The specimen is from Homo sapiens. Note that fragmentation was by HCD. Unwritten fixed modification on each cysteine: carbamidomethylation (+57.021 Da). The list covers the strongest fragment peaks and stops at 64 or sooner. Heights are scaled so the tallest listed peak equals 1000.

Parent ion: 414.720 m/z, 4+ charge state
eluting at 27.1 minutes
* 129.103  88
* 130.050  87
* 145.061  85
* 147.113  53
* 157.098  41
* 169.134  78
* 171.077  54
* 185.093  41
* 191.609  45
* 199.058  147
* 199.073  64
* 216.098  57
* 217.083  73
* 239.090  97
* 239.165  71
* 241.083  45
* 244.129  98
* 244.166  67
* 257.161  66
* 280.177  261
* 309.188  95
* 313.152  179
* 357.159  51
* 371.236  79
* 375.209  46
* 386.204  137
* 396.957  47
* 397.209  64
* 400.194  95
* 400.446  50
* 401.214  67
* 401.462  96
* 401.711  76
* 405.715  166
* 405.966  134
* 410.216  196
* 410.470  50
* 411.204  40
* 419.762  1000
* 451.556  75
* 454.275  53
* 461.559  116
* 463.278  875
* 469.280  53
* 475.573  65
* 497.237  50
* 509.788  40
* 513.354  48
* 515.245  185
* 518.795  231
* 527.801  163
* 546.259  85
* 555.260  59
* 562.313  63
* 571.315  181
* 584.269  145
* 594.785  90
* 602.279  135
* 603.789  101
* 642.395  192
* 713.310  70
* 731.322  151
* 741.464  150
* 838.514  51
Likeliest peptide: KQEESESPVERPLK, 99%
Molecular formula: C70H118N20O26
Intensity explained: 65%
Backbone bonds with an ion: 10 of 13
Protein: SRSF protein kinase 1 (SRPK1, Q96SB4)
Species: Homo sapiens
Order taken from the database: K1-Q2, R11-L13
Labelled peaks: y1 (147.11), y4 (513.35), y5 (642.40), y6 (741.46), y6^2 (371.24), y7 (838.51), y7^2 (419.76), y7^3 (280.18), y8^2 (463.28), y8^3 (309.19), y9^2 (527.80), y10^2 (571.32), b2 (257.16), b3 (386.20), b4 (515.25), b5 (602.28), b6 (731.32), y1-H2O (129.10), y8-H2O^2 (454.28), y9-H2O^2 (518.80), y10-H2O^2 (562.31), b3-NH3^2 (185.09), b4-H2O (497.24), b5-H2O (584.27), b6-H2O (713.31), b6-H2O^2 (357.16), precursor-H2O^4 (410.22), int(ES-H2O) (199.07), int(ES) (217.08), precursor-H2O^4+i (410.47)